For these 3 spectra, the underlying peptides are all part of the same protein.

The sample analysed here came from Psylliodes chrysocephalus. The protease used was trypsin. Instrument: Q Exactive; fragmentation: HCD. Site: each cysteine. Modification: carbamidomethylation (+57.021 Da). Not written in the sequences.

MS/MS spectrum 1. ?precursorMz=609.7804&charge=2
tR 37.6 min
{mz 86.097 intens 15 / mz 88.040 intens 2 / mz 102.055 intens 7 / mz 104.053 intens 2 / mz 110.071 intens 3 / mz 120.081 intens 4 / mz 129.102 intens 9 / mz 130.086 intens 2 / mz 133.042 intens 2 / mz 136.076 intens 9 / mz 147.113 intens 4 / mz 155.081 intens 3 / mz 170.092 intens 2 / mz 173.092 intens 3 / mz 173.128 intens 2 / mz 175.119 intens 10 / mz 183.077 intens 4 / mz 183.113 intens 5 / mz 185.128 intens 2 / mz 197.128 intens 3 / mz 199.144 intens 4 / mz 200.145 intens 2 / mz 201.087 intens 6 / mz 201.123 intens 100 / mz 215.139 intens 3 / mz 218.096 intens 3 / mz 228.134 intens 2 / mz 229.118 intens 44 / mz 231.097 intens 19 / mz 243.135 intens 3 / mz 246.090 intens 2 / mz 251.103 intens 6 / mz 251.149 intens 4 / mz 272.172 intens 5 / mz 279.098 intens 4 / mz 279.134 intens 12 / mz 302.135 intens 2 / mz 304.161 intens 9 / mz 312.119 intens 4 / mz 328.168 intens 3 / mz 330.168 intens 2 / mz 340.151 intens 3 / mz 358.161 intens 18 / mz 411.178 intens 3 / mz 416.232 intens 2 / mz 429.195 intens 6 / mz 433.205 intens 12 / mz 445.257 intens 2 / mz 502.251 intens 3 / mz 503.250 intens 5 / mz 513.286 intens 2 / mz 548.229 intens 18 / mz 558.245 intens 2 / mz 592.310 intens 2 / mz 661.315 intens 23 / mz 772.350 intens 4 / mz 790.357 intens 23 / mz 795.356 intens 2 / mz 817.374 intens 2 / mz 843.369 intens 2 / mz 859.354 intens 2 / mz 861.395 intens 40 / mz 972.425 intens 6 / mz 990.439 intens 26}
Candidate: DLEAELDEER - 99%
Matched peaks: a2 (201.123), b2 (229.118), y7 (861.395), y8 (990.439), y6 (790.357), y5 (661.315), b3 (358.161), y4 (548.229), Imm-L/I (86.097), y3 (433.205), y1 (175.119), y2 (304.161), Imm-E (102.055), y8-H2O (972.425), int EA (201.087), b4 (429.195), int EA-H2O (183.077), y6-H2O (772.350), int LE (243.135), int EA-CO (173.092), b3-H2O (340.151), int LE-CO (215.139), b5 (558.245), a3 (330.168), a1 (88.040)

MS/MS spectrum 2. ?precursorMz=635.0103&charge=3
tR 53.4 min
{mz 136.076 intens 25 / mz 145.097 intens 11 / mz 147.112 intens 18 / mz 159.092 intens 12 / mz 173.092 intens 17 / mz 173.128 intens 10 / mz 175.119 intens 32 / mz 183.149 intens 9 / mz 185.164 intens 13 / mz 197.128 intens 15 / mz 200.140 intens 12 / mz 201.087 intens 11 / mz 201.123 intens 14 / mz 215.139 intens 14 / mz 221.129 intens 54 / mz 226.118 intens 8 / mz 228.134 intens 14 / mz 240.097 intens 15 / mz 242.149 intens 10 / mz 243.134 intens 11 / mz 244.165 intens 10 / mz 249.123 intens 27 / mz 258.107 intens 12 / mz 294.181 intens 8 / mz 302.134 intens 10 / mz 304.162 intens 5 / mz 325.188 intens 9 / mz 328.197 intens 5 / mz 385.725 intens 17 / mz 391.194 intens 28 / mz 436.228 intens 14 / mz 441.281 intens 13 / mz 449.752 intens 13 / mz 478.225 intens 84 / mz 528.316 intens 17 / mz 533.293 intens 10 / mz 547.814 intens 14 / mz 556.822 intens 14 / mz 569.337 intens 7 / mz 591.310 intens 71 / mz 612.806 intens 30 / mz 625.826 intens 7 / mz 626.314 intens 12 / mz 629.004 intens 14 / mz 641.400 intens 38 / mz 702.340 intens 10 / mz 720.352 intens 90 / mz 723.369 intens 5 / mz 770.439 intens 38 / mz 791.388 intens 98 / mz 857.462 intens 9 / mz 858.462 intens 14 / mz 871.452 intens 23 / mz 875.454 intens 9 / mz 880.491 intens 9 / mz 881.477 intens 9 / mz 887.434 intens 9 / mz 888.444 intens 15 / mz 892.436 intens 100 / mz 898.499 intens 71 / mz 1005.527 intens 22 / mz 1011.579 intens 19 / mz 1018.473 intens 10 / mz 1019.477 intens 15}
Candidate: KAQLSIEQLTAELSSER - 99%
Matched peaks: y8 (892.436), y7 (791.388), y6 (720.352), y4 (478.225), b8 (898.499), y5 (591.310), b6 (641.400), b7 (770.439), y1 (175.119), y3 (391.194), y9 (1005.527), b9 (1011.579), b7++ (385.725), int TA (173.092), b5 (528.316), int LT-H2O (197.128), int EQ-H2O (240.097), b10++ (556.822), b10-H2O++ (547.814), int LS (201.123), int LT (215.139), precursor-H2O+++ (629.004), b4 (441.281), b8++ (449.752), b2 (200.140), int EQ (258.107), int TA-CO (145.097), int AE (201.087), int IE (243.134), int LS-CO (173.128), int TAE (302.134), int QL (242.149), y6-H2O (702.340), b8-NH3 (881.477), b8-H2O (880.491), b3 (328.197), y2 (304.162)

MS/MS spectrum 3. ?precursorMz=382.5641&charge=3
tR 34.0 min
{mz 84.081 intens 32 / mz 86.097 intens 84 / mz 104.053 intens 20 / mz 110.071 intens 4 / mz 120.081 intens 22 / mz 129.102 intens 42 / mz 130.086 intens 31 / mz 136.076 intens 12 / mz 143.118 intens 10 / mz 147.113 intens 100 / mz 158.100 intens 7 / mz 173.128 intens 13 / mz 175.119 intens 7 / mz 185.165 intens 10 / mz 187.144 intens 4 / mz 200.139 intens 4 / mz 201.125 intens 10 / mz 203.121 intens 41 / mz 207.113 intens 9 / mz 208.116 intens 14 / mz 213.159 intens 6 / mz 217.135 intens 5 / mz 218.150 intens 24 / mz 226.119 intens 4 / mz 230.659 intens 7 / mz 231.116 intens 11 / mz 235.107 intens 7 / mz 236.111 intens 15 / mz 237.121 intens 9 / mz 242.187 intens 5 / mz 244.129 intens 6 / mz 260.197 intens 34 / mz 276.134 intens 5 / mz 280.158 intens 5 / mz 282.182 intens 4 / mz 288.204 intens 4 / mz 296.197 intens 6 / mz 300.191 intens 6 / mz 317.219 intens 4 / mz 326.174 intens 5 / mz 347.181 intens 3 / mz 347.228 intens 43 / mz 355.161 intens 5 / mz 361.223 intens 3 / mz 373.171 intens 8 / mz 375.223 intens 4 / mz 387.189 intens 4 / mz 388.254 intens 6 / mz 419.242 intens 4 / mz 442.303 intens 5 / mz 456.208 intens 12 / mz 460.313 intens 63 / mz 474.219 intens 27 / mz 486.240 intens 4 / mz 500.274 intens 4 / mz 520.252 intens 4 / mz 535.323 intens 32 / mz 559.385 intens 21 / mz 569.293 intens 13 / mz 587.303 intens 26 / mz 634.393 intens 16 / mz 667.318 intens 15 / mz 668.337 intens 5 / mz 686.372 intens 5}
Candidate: DKETLVLSLK - 99%
Matched peaks: y1 (147.113), Imm-L/I (86.097), y4 (460.313), y3 (347.228), y1-H2O (129.102), y2 (260.197), Imm-K-NH3 (84.081), y1-NH3 (130.086), b4 (474.219), b5 (587.303), y5 (559.385), b5-H2O (569.293), int LS-CO (173.128), b4-H2O (456.208), int LV-CO (185.165), int LS (201.125), b3 (373.171), y4++ (230.659), int LV (213.159), b2 (244.129), int VLS (300.191), b6 (686.372), y4-H2O (442.303), y2-H2O (242.187), b3-H2O (355.161), int VLS-H2O (282.182), b2-H2O (226.119)
Probably co-isolated: MVFAGLK [z=2] - b2 (231.116), y3 (317.219), y4 (388.254), y5 (535.323), y6 (634.393)

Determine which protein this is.
Myosin heavy chain, non-muscle (PSYICH_LOCUS2261, A0A9P0CKH4).